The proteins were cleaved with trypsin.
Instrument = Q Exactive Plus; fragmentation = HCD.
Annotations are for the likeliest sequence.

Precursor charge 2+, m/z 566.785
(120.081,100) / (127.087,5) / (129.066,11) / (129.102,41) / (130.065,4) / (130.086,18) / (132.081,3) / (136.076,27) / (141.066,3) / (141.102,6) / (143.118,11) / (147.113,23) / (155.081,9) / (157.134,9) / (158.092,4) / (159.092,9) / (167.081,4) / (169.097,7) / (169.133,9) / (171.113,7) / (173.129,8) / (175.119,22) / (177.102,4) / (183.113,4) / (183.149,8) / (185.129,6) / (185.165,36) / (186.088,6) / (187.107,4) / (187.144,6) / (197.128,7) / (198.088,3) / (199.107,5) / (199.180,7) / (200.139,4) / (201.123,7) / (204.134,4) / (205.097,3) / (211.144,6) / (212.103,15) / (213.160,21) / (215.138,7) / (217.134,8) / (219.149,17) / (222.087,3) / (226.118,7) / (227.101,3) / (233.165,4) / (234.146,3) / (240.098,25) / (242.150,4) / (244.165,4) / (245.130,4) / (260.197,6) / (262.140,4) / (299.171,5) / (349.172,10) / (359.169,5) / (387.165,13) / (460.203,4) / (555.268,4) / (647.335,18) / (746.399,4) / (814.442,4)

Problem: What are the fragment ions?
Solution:
120.081: imm(F)
129.102: y1-18
130.086: y1-17
147.113: y1
212.103: a2
222.087: b2-18
240.098: b2
262.140: y2
299.171: int(GLQ)
349.172: y3
359.169: a3
387.165: b3
460.203: y4-17
647.335: y6
746.399: y7

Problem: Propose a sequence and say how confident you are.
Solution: [Gln->pyro-Glu]-QQFVGLQSDK
Assignment confidence: 99%

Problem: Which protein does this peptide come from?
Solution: Porin (E4Q23_03640, A0ABX1TRQ4, Candidatus Accumulibacter), residues 110 to 119 (not unique: other genes encoding it, 1).

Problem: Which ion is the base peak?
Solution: The annotation at m/z 120.081 is imm(F), which stands for the immonium ion of phenylalanine.

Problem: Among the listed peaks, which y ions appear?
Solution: y1, y2, y3, y6 and y7.